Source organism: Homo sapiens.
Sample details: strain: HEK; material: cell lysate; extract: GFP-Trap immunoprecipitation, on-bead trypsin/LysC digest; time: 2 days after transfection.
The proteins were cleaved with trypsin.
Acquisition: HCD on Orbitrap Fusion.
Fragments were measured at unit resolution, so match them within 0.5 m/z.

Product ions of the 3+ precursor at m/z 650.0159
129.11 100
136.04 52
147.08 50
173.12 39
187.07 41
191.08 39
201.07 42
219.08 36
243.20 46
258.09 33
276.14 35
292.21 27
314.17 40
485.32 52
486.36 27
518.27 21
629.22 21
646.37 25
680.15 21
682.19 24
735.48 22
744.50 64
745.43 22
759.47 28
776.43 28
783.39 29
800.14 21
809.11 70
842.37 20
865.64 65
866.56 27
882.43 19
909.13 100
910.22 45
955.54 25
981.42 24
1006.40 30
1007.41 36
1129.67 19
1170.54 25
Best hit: MSLEETKEQILKLEEK 99%
PTMs: none | Chemical formula: C84H146N20O30S | Error: +1.2 ppm | Matched intensity: 55% | Bonds covered: 11 of 15 | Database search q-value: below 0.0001 | Protein: G protein pathway suppressor 2 (GPS2, Q13227) | Protein positions: 60-75 | Measured neutral mass: 1947.026 Da
Matched peaks: 129.11: y1-H2O; 909.13: y15^2+; 809.11: y13^2+; 865.64: y14^2+; 744.50: y12^2+; 147.08: y1; 201.07: b2-H2O; 314.17: b3-H2O; 191.08: a2; 219.08: b2; 276.14: y2; 759.47: y6; 646.37: y5; 735.48: y12-H2O^2+; 680.15: y11^2+; 629.22: y10^2+ or y5-NH3; 800.14: y13-H2O^2+; 518.27: y4; 1129.67: y9